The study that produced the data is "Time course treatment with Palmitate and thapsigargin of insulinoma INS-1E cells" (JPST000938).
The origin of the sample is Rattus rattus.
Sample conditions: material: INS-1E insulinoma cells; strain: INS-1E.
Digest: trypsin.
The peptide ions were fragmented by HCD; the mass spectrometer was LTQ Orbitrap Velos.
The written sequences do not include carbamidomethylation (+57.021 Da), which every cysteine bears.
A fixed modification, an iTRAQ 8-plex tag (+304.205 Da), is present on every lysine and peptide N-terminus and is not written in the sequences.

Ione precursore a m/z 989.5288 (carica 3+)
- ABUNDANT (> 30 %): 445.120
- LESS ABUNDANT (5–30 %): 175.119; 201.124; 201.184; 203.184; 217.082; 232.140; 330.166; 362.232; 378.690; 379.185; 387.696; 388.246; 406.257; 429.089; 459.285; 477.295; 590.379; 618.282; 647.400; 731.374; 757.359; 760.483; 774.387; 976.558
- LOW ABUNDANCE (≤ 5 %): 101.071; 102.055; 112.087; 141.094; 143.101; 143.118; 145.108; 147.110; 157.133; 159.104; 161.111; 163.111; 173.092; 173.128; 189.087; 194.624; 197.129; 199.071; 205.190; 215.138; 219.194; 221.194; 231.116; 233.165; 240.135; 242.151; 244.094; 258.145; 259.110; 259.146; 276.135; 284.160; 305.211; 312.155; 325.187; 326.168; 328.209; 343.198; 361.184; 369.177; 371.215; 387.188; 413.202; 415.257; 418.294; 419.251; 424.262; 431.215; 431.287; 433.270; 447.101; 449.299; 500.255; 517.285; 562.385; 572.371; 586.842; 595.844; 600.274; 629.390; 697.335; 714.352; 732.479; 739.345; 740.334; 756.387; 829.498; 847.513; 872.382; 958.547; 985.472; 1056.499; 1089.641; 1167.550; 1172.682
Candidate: TALGISELTVTDLFQAIDQEERGR 0.99
Modifications: only the fixed ones
Error: -0.6 ppm
Matched intensity: 56%
Observed mass: 2965.565 Da
Residues whose order the peaks leave open: T9-D12, L13-D18, Q19-E20
Peak identities: 101.071 is immonium Q, 102.055 is immonium E, 112.087 is immonium R-NH3, 173.128 is internal IS-CO, 175.119 is y1+, 189.087 is internal SE-CO, 194.624 is y3++, 197.129 is internal LT-H2O, 199.071 is internal SE-H2O, 201.124 is internal IS, 215.138 is internal LT, 217.082 is internal SE, 232.140 is y2+, 240.135 is internal GIS-H2O, 242.151 is internal ALG, 244.094 is internal DQ, 258.145 is internal GIS, 259.146 is y4++, 276.135 is internal FQ, 305.211 is cleaved tag, 312.155 is internal ISE-H2O, 330.166 is internal ISE, 371.215 is y3-NH3+, 378.690 is y6-H2O++, 379.185 is y6-NH3++, 387.188 is internal GISE, 387.696 is y6++, 388.246 is y3+, 406.257 is b1+, 415.257 is internal LTVT, 431.215 is internal SELT, 449.299 is a2+, 459.285 is b2-H2O+, 477.295 is b2+, 500.255 is y4-NH3+, 517.285 is y4+, 562.385 is a3+, 572.371 is b3-H2O+, 590.379 is b3+, 629.390 is b4-H2O+, 647.400 is b4+, 731.374 is y12++, 756.387 is y6-H2O+, 757.359 is y6-NH3+, 760.483 is b5+, 774.387 is y6+, 829.498 is b6-H2O+, 847.513 is b6+, 872.382 is y7-NH3+, 958.547 is b7-H2O+, 976.558 is b7+, 985.472 is y8-NH3+, 1056.499 is y9-NH3+, 1089.641 is b8+, 1172.682 is b9-H2O+